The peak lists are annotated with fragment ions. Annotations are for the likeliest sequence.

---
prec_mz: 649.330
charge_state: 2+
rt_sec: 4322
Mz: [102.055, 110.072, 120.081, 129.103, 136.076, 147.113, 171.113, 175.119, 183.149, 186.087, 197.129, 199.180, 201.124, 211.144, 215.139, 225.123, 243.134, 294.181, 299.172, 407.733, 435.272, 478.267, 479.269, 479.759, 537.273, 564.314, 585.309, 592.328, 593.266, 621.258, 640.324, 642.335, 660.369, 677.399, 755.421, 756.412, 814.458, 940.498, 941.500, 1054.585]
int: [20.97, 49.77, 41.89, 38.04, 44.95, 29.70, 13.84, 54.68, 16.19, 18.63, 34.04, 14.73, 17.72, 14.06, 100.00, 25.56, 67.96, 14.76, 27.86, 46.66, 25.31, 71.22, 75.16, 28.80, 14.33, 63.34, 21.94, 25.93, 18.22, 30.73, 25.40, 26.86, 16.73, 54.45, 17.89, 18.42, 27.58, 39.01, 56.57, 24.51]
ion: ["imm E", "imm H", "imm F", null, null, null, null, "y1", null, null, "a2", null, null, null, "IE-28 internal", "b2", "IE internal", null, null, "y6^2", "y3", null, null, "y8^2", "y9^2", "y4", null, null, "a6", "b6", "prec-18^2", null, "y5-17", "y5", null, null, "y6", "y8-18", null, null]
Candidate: [Gln->pyro-Glu]-QLDGSHIEFLR (99%)
Share of listed intensity explained: 57%
Cleavages seen: 7 of 10
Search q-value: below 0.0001
Protein match: Phospho-2-dehydro-3-deoxyheptonate aldolase (Esi_0145_0051, D8LFA5)
Measured neutral mass: 1296.645 Da

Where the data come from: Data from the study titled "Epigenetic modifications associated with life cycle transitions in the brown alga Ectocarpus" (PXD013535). Source organism: Ectocarpus siliculosus. Recorded for this sample: strain: Ec32; material: histones from isolated nuclei; extract: acid-extracted histones, SDS-PAGE gel band, protease digest. enzyme=trypsin. Recorded with HCD fragmentation (instrument: Q Exactive HF-X).